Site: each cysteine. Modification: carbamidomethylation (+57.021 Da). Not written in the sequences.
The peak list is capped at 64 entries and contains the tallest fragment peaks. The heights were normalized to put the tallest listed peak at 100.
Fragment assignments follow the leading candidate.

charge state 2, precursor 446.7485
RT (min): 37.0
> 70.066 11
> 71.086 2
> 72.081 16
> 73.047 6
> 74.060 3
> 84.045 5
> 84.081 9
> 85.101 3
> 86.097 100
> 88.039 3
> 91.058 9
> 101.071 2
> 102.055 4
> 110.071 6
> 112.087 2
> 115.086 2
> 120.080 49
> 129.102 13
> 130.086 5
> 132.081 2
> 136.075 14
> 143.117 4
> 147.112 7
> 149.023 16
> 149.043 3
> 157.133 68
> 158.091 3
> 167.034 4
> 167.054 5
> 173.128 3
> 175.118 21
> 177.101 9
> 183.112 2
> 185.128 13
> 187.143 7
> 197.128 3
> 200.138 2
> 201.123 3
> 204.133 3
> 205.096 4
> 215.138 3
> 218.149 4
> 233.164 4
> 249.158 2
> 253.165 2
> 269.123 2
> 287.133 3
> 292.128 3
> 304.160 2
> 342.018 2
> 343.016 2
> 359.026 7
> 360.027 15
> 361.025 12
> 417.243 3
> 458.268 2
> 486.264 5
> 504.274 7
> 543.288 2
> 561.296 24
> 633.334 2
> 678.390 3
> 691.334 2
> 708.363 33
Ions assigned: y1 175.12 | y2 304.16 | y3 417.24 | y4 504.27 | y5 561.30 | y6 708.36 | b2 185.13 | y1-NH3 158.09 | y2-NH3 287.13 | y4-H2O 486.26 | y5-H2O 543.29 | y6-NH3 691.33 | a2 157.13 | internal-SI-CO 173.13 | internal-FG-CO 177.10 | internal-SI-H2O 183.11 | internal-SI 201.12 | internal-FG 205.10 | internal-FGS 292.13 | immonium E-H2O 84.05 | immonium L/I 86.10 | immonium E 102.06 | immonium R-NH3 112.09 | immonium F 120.08
Plausible peptides:
- AIFGSIER | 99%
Chemical formula: C40H65N11O12 | Calculated monoisotopic mass: 891.4814 Da | Error: +1.2 ppm | Intensity explained: 63% | Cleavages seen: 6 of 7 | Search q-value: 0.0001 | Protein: threonine--tRNA ligase (PHATR_33493, B5Y5F7) | Position in protein: 543-550 | Protein's organism: Phaeodactylum tricornutum

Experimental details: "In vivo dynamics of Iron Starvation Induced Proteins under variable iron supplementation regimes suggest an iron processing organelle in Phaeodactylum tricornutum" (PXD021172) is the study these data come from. Sample from Phaeodactylum tricornutum. Recorded for this sample: material: cells. The proteins had been digested by trypsin. Instrument for these spectra: Q Exactive Plus.